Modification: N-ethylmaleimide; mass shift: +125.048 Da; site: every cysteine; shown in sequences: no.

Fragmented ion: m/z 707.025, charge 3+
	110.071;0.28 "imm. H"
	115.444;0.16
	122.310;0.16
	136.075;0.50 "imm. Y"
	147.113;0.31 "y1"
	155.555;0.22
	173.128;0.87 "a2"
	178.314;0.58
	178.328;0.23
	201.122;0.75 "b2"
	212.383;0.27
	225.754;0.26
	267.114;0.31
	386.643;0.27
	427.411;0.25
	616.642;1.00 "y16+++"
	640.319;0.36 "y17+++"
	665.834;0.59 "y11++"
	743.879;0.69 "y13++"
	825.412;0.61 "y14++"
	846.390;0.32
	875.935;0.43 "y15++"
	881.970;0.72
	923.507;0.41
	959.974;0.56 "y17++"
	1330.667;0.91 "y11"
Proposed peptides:
1) SIAPTYGVPVVLHSDHCAK, 0.90
Elemental formula: C95H147N25O28S; Calculated mass: 2118.0568 Da; Matched intensity: 65%; Bonds covered: 7 of 18; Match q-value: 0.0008; Neutral mass: 2118.053 Da; Order not shown by the fragments: S1-I2, G7-V8, P9-A18

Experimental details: The study's record names Yarrowia lipolytica and Rhodotorula toruloides. Experimental condition: strain: IFO0880; material: cells; method: label-free data-dependent acquisition, Orbitrap Fusion Lumos. Proteins were proteolysed with trypsin. Fragmentation technique: HCD.